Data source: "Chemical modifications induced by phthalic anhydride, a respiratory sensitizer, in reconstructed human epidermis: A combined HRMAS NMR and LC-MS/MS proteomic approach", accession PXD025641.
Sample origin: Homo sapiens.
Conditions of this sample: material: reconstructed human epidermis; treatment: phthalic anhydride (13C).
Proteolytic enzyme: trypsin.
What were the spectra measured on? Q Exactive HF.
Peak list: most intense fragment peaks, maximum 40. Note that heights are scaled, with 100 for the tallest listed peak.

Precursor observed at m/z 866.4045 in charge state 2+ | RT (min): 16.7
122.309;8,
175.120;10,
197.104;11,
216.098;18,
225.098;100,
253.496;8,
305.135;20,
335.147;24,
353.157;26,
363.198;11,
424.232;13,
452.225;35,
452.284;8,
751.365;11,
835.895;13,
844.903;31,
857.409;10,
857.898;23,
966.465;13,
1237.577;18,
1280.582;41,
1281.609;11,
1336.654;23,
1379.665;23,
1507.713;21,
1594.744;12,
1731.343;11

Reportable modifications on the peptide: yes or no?
Yes, it is modified: citrullination on R13.

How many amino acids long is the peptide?
It contains 16 residues.

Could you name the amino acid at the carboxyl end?
The residue is arginine (R).

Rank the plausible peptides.
HSQVGQEQSSGSR(+0.98)TSR (0.90)

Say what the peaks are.
mz,ion
175.12,y1
197.10,a2
216.10,internal SQ
225.10,b2
335.15,b3-H2O
353.16,b3
363.20,y3
424.23,a4
452.23,b4
751.37,y7
857.41,prec-H2O++
857.90,prec-NH3++
966.47,y9
1280.58,y12
1379.67,y13
1507.71,y14
1594.74,y15

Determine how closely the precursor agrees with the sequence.
The error is +0.7 ppm relative to the theoretical m/z of 866.4039.